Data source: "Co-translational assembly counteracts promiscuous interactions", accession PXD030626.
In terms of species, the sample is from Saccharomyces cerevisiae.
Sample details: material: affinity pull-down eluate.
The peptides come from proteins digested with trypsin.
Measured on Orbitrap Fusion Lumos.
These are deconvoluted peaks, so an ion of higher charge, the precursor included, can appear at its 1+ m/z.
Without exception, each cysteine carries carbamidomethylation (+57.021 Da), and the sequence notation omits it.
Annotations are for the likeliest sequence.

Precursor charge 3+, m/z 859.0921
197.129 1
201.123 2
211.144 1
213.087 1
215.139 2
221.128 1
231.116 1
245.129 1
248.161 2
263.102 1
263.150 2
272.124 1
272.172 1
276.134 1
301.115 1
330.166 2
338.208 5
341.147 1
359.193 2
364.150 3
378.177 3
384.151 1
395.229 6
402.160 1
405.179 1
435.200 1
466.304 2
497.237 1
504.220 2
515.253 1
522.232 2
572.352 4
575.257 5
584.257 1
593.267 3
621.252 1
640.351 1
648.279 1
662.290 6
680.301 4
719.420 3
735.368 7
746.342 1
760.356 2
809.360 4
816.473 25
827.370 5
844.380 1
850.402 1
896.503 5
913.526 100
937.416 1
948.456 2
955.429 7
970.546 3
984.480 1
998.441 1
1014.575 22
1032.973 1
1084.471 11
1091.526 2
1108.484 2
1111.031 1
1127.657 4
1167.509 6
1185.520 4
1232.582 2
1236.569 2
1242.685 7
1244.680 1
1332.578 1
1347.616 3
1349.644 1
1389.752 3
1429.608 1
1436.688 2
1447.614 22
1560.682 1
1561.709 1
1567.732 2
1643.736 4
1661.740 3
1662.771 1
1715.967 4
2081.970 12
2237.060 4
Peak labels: 197.129 a2; 248.161 y2; 338.208 b3; 395.229 b4; 735.368 y6; 850.402 y7; 948.456 y16++; 1032.973 y18-NH3++; 1108.484 y9; 1236.569 y10; 1436.688 y12; 1567.732 y13; 2081.970 y18
Assignment: (-17.03)-QLLGVDANTLMSLKEEDPNEFTK - 90%
Modifications: cyclisation to pyroglutamate on the N-terminus | Theoretical neutral mass: 2574.2523 Da | Error: +0.8 ppm | From protein: Replication factor A protein 1 (RFA1, P22336) | Location: 543-565 | Species: Saccharomyces cerevisiae | Observed mass: 2574.254 Da | Order taken from the database: Q1-L3, D6-A7, N8-L10, S12-L13, P18-F21, T22-K23